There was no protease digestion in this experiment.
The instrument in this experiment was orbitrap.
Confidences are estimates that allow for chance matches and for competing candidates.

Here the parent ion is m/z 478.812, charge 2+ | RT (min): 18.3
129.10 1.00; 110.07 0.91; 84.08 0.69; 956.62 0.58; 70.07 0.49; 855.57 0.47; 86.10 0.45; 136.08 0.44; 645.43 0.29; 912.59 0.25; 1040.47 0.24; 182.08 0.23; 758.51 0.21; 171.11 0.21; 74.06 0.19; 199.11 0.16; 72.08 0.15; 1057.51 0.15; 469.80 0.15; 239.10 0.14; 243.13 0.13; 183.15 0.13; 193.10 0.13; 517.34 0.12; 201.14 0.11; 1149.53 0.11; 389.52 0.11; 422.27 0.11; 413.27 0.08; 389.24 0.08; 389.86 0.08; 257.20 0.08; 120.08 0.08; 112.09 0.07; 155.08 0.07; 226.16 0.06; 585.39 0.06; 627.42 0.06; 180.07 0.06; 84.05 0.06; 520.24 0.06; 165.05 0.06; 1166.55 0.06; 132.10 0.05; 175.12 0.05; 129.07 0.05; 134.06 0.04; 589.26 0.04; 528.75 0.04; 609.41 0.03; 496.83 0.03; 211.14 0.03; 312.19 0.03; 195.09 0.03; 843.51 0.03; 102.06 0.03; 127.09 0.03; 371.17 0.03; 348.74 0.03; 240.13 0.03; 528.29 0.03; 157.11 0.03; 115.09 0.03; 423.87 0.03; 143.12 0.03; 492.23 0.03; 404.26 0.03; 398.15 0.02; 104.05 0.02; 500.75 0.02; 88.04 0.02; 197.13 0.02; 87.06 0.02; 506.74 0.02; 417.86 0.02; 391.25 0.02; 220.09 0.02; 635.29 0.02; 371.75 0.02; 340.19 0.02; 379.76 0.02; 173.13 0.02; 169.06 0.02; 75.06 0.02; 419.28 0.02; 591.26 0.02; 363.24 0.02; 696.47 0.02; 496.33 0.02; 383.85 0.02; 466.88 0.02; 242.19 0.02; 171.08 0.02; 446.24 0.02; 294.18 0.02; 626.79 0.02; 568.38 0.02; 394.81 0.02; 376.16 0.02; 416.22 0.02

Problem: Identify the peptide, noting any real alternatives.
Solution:
  TPIKKKEL (99%)

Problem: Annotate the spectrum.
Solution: immonium P at 70.07, a1 at 74.06, immonium E-18 at 84.05, immonium K-17 at 84.08, immonium L/I at 86.10, immonium E at 102.06, y1 at 132.10, a2 at 171.11, b2 at 199.11, y2-18 at 243.13, b3-18 at 294.18, b3 at 312.19, b6(2+) at 348.74, y6(2+) at 379.76, y3 at 389.24, b7-18(2+) at 404.26, b7(2+) at 413.27, y7-18(2+) at 419.28, b4-18 at 422.27, p-18(2+) at 469.80, y4 at 517.34, b5 at 568.38, y5-18 at 627.42, y5 at 645.43, b6 at 696.47, y6 at 758.51, y7 at 855.57

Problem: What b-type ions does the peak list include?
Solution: b2, b3, b5, b6 and b7.